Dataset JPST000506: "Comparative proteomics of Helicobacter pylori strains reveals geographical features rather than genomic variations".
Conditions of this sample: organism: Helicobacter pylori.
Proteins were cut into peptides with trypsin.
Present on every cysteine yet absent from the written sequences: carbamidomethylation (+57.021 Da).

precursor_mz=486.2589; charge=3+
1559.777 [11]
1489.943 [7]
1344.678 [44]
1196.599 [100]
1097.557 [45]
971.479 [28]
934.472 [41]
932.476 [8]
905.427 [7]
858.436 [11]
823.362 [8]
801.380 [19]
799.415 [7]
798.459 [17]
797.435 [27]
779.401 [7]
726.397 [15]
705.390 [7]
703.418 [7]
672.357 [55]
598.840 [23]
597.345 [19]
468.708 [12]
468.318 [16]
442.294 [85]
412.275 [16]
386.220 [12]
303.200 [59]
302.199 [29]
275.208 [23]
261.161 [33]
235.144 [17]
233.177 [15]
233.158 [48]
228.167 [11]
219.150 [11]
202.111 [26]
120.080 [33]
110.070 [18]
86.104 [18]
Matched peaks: 275.208 is y2 +KK | 597.345 is y5 +NAH | 726.397 is y6 +E | 797.435 is y7 +A | 934.472 is y8 +H | 1097.557 is y9 +Y | 1196.599 is y10 +V | 672.357 is y11²⁺ +F | 261.161 is b2 +LF | 779.401 is y7-H2O | 110.070 is H immonium | 120.080 is F immonium
Leading candidate: LFVYHAENAHKK (secure, 99%)
Modified residues: none | Formula: C68H101N19O17 | Error: -5.1 ppm | Intensity explained: 42% | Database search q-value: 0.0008 | Taxon: Helicobacter pylori | Neutral mass: 1455.755 Da